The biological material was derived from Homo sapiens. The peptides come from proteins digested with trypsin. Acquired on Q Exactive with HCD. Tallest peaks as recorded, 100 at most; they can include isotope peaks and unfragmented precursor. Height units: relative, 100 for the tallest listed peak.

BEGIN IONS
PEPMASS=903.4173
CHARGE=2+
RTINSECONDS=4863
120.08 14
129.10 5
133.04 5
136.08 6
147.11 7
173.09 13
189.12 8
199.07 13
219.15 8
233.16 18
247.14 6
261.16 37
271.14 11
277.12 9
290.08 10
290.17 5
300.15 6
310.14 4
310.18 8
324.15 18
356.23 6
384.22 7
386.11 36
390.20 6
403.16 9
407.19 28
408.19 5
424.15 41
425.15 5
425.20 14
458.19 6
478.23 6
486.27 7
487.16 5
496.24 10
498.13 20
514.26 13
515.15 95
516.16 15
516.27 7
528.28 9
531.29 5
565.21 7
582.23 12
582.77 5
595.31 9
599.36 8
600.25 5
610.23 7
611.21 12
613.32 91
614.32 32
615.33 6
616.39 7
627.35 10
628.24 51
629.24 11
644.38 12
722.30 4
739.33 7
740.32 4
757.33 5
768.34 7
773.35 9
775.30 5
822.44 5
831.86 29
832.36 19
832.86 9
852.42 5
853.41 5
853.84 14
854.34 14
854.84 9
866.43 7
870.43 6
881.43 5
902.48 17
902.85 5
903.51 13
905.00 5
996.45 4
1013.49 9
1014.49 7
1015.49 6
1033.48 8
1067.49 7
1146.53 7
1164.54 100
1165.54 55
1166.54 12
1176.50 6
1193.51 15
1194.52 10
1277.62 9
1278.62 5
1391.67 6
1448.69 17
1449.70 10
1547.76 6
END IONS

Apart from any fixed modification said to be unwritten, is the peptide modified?
Yes, it is modified: carbamidomethylation on C10.

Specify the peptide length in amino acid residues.
Its length is 16 residues.

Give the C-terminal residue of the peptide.
Valine, written V.

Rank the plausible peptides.
1) EGILNDDIYC[Carbamidomethyl]PPETAV, almost certain

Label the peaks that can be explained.
- y6, 613.32
- y6 isotope, 614.32
- int(PPE), 324.15
- b10, 1193.51
- int(PPET), 425.20
- b10 isotope, 1194.52
- int(PPETA), 496.24
- y6-H2O, 595.31
- y7, 773.35
- b9, 1033.48
- y2, 189.12
- y5, 516.27
- b7-H2O, 739.33
- b3, 300.15
- b10-NH3, 1176.50
- y6 2nd isotope, 615.33
- int(LNDD), 458.19
- Imm-Y, 136.08
- Imm-C(cam), 133.04
- b7, 757.33
- y3, 290.17
- b7-NH3, 740.32

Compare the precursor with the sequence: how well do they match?
A theoretical m/z of 903.4167 puts the error at +0.6 ppm.